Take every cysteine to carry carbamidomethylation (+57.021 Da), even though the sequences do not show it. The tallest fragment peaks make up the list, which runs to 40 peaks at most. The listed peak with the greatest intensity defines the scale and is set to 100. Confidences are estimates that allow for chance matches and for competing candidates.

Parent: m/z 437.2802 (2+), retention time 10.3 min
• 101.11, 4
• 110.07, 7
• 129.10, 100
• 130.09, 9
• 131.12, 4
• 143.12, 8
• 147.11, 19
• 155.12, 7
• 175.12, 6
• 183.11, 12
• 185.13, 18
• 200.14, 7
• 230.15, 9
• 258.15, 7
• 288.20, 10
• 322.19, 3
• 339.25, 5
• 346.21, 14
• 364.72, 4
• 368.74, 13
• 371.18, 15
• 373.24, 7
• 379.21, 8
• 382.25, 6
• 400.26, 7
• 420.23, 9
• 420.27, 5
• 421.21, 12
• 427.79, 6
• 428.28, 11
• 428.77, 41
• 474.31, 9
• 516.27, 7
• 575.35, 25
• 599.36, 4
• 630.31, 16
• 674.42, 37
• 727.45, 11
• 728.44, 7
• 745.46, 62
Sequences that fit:
* KAVTKAQK	99%
Molecular formula: C38H72N12O11; Calculated mass: 872.5444 Da; Error: +1.7 ppm; Matched intensity: 71%
Assigned peaks:
101.11 a1
129.10 y1-H2O
130.09 y1-NH3
147.11 y1
183.11 b2-NH3
200.14 b2
230.15 internal-TK
258.15 y2-NH3
346.21 y3
364.72 y7-NH3^2+
373.24 y7^2+
382.25 b4-H2O
400.26 b4
428.28 precursor-H2O^2+
428.77 precursor-NH3^2+
474.31 y4
575.35 y5
674.42 y6
727.45 b7
728.44 y7-NH3
745.46 y7

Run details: The sample analysed here came from Homo sapiens. Conditions of this sample: material: formalin-fixed paraffin-embedded tumor tissue; clinical group: diffuse large B-cell lymphoma; mixed: patient tumor and super-SILAC cell line standard; extract: tryptic peptides, strong anion exchange fractionation. The protein sample was treated with trypsin for digestion. How were the ions fragmented? By HCD.